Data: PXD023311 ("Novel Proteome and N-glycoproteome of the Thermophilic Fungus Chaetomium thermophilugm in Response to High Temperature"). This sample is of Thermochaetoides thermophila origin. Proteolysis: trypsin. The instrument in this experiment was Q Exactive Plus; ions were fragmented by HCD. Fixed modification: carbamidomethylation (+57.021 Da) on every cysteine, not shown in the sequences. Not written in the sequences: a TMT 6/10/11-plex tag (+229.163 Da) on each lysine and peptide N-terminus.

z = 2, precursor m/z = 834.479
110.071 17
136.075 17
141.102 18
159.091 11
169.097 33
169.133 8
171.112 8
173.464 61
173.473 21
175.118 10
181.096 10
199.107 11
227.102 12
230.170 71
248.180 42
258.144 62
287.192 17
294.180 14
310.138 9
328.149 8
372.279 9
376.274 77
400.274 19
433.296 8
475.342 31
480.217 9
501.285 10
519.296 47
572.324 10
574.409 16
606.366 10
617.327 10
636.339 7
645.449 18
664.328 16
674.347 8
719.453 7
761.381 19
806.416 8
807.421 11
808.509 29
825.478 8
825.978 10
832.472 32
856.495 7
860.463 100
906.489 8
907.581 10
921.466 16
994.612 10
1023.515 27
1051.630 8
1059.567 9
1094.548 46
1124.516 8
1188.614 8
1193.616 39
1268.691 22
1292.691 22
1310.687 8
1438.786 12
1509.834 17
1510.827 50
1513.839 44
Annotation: 136.075 is Y immonium, 171.112 is LG internal, 230.170 is tag ion, 287.192 is b1, 372.279 is a2, 376.274 is y1, 400.274 is b2, 475.342 is y2, 574.409 is y3, 617.327 is b4, 645.449 is y4, 674.347 is b5, 761.381 is b6, 808.509 is y5, 825.478 is parent-H2O++, 825.978 is parent-H2O++ isotope, 907.581 is y6, 994.612 is y7, 1023.515 is b8, 1051.630 is y8, 1094.548 is b9, 1193.616 is b10, 1268.691 is y10, 1292.691 is b11
Shortlist:
- GLGCGSVYAVVK, 0.99
Monoisotopic mass: 1666.9482 Da; Matched intensity: 41%; Cleavages seen: 10 of 11; Protein's organism: Chaetomium thermophilum; Precursor neutral mass: 1666.943 Da; Residues whose order the peaks leave open: G3-C4